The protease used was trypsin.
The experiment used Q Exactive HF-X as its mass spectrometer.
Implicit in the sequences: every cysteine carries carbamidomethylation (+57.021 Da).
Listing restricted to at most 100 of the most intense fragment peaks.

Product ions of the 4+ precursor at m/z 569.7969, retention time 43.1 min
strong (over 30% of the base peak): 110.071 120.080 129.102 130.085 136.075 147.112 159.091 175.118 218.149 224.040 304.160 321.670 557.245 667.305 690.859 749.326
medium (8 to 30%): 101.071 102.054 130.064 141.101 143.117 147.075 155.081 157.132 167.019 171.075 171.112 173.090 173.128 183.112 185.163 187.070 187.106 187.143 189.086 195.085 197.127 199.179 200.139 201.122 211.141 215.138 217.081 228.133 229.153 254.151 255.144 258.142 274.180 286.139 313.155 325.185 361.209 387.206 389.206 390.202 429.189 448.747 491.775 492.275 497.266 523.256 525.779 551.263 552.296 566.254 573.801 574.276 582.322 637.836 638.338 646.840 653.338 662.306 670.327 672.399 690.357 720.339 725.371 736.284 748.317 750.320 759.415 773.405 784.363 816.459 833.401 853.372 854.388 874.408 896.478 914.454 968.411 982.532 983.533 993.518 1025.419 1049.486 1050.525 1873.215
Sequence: FSHGQINLSELGPHADELLAK - secure, 99%
PTMs: none; Formula: C101H158N28O32; Monoisotopic mass: 2275.1597 Da; Precursor error: -0.5 ppm; Residues the ladder does not order: F1-G4, A15-L19
Labelled peaks: 101.071 is Q immonium; 102.054 is E immonium; 110.071 is H immonium; 120.080 is F immonium; 129.102 is y1-H2O+; 130.085 is y1-NH3+; 147.112 is y1+; 200.139 is y2-H2O+; 201.122 is y2-NH3+; 218.149 is y2+; 429.189 is b4+; 448.747 is y8++; 497.266 is y9++; 525.779 is y10++; 557.245 is b5+; 573.801 is y11-NH3++; 582.322 is y11++; 637.836 is y12-H2O++; 638.338 is y12-NH3++; 646.840 is y12++; 670.327 is b6+; 690.357 is y13++; 690.859 is b13++; 759.415 is y7+; 784.363 is b7+; 896.478 is y8+; 993.518 is y9+